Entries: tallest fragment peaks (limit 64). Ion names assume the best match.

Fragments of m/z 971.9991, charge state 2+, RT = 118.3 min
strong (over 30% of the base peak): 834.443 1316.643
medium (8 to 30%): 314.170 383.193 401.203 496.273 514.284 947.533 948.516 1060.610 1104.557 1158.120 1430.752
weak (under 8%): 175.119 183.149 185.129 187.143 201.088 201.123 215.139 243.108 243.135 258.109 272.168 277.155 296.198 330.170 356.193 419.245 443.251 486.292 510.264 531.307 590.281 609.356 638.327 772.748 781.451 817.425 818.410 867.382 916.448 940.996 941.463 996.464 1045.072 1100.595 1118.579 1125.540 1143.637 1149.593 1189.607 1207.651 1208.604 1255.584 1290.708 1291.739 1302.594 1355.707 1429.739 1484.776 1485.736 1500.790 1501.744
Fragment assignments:
175.119 → y1
419.245 → y3
1104.557 → y9
1316.643 → y11
1429.739 → y12
1500.790 → y13
201.123 → b2
443.251 → b4
514.284 → b5
296.198 → b3-H2O
496.273 → b5-H2O
609.356 → b6-H2O
486.292 → a5
314.170 → int LEA
401.203 → int SLEA
1430.752 → y12 iso1
What it could be:
1. LSLEAIPDTVNLEEPFR (prob. 0.85)
2. something unlisted (prob. 0.15)
Mods: none | Molecular formula: C87H139N21O29 | Precursor error: -10.9 ppm | Share of listed intensity explained: 41% | Bond coverage: 7 of 16 | Precursor neutral mass: 1941.984 Da | Residues the ladder does not order: L1-S2, L3-E4, P7-D8, T9-E14, P15-F16

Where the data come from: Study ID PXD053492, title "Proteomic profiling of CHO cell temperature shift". Biological source: Cricetulus griseus. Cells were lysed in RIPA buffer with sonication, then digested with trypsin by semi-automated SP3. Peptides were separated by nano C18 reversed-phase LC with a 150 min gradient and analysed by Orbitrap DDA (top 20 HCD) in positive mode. The proteins underwent trypsin digestion. The instrument was Orbitrap Eclipse, and the fragmentation method was HCD.